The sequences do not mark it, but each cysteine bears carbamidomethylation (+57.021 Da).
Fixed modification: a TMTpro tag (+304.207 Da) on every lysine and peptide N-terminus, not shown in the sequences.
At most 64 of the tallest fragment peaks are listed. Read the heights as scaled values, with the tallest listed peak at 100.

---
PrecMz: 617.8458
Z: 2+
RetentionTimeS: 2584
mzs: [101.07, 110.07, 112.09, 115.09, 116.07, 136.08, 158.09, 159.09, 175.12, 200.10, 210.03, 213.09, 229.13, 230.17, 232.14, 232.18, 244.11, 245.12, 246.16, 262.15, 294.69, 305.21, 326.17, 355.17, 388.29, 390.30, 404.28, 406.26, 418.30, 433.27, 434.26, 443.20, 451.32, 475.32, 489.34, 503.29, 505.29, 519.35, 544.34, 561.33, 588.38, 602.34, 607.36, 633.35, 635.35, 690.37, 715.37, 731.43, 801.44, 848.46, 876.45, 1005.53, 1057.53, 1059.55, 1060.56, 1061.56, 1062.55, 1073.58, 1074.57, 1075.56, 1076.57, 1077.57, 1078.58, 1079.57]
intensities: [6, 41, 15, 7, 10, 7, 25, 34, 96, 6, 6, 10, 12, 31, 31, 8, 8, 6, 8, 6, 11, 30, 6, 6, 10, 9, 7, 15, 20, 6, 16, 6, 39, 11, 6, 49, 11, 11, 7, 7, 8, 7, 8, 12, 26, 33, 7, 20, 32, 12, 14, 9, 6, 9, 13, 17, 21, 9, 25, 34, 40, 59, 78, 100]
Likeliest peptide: EAQGWIAR
Certainty: 0.99
Molecular formula: C49[13C]7H88N14[15N]2O15
Error: -1.6 ppm
Bond coverage: 7 of 7
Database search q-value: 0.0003
Residues whose order the peaks leave open: none
What each peak is: {"y1": 175.12, "y2": 246.16, "y5": 602.34, "y7": 801.44, "b1": 434.26, "b2": 505.29, "b3": 633.35, "b4": 690.37, "b5": 876.45, "y1-NH3": 158.09, "y2-NH3": 229.13, "a1": 406.26, "a5": 848.46, "internal AQGW": 443.20, "imm. Q": 101.07, "imm. R-NH3": 112.09, "imm. W": 159.09, "whole tag": 305.21}

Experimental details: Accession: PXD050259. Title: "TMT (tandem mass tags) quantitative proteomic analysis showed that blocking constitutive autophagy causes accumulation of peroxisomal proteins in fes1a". Organism(s): Arabidopsis thaliana. Sample details: material: seedlings; medium: MS solid medium. Proteolytic enzyme: trypsin. Fragmentation was carried out by HCD, with Q Exactive HF as the instrument.